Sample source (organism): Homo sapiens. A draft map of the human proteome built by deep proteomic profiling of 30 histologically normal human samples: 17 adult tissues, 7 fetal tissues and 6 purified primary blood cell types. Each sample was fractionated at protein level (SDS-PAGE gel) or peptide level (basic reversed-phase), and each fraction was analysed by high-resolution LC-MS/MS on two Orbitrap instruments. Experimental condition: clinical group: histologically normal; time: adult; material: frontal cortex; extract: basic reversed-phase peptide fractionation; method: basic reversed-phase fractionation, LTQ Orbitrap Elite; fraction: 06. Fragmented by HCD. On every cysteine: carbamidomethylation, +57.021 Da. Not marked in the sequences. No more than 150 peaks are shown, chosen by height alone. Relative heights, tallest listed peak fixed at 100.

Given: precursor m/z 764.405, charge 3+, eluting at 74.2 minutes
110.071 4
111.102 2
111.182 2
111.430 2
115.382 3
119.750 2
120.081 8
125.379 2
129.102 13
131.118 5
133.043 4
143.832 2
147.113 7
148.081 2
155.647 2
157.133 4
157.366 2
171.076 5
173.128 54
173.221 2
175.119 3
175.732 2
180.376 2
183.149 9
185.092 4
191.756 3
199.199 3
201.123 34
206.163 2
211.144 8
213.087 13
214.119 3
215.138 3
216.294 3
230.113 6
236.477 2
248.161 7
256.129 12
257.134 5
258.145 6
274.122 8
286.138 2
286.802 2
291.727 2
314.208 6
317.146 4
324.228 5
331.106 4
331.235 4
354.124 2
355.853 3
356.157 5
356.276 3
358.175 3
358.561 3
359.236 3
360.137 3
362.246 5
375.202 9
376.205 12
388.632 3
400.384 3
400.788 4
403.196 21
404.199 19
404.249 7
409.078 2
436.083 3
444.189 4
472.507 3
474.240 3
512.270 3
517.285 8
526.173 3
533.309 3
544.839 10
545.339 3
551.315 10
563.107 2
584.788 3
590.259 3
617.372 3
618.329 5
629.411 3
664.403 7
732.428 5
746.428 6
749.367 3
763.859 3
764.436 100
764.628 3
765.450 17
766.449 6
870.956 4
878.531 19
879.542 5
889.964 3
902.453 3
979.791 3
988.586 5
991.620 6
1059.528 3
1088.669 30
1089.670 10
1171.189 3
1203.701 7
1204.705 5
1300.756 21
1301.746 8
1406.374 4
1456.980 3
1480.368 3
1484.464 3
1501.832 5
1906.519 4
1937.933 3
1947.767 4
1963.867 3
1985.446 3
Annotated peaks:
147.113 → y1+ +K
404.249 → y3+ +KE
551.315 → y4+ +F
664.403 → y5+ +I
878.531 → y7+ +LT
991.620 → y8+ +I
1088.669 → y9+ +P
544.839 → y9++
1203.701 → y10+ +D
1300.756 → y11+ +P
1501.832 → y13+ +SN
201.123 → b2+ +SI
314.208 → b3+ +L
474.240 → b4+ +C
129.102 → y1-H2O+
258.145 → y2-H2O+
533.309 → y4-H2O+
173.128 → a2+
183.149 → internal PI-CO
185.092 → internal PD-CO
211.144 → internal PI
213.087 → internal PD
215.138 → internal LT
230.113 → internal TQ
274.122 → internal LC
317.146 → internal STQ
324.228 → internal PIL
120.081 → imm(F)
133.043 → imm(C(cam))
545.339 → y9++ iso1
879.542 → y7+ iso1
1089.670 → y9+ iso1
1204.705 → y10+ iso1
Peptide: SILCSTQSNPDPILTIFKEK
Conf.: 99%
Mods: only the fixed ones
Formula: C101H167N25O33S
Monoisotopic mass: 2290.1879 Da
Explained intensity: 43%
From protein: Myelin-associated glycoprotein (MAG, P20916)
Species: Homo sapiens
Precursor neutral mass: 2290.193 Da
Residues whose order the peaks leave open: S1-I2, S5-Q7, S8-N9, L14-T15, K18-E19